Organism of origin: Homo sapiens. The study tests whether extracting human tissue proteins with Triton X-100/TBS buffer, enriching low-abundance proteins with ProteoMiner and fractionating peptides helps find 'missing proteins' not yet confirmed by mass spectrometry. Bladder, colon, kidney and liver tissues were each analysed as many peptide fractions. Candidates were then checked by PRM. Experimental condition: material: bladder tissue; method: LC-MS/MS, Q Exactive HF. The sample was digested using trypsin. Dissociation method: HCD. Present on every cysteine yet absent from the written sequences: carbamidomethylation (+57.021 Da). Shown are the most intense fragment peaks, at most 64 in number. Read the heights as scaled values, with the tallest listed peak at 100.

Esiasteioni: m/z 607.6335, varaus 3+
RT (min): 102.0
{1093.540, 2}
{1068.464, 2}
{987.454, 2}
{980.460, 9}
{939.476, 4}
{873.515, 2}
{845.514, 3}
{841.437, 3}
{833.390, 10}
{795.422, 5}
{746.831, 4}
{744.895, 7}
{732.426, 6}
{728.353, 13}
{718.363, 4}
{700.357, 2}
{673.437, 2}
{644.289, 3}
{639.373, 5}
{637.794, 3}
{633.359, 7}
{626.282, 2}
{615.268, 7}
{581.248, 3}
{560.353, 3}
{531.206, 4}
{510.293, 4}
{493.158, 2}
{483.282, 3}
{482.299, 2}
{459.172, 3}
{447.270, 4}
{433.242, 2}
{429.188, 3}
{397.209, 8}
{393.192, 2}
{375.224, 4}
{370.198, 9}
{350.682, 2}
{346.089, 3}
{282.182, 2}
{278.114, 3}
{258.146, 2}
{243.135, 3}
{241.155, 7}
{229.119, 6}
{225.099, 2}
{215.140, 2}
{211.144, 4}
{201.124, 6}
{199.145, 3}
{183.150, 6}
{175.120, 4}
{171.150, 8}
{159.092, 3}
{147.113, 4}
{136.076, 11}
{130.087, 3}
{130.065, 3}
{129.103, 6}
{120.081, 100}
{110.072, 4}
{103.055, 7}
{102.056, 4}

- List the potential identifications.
  SHGFWLLFDDDIVEK
Confidence in the match: 99%

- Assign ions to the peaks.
  E immonium 102.056; H immonium 110.072; F immonium 120.081; y(1)-H2O 129.103; y(1)-NH3 130.087; y(1) 147.113; W immonium 159.092; int. DI-CO 201.124; b(2) 225.099; int. DI 229.119; y(2)-H2O 258.146; int. DDD 346.089; y(6)-H2O(2+) 350.682; y(3) 375.224; b(4) 429.188; int. DDDI 459.172; int. FDDD 493.158; b(5) 615.268; y(6)-H2O 700.357; y(6) 718.363; b(6) 728.353; y(7) 833.390; b(7) 841.437; y(8) 980.460; y(9) 1093.540

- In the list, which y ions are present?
  y1, y3, y6, y7, y8 and y9.

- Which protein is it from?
  Ubiquitin carboxyl-terminal hydrolase 46 (USP46, P62068), residues 320 to 334.

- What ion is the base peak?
  The signal at m/z 120.081 corresponds to F immonium, namely the immonium ion of phenylalanine.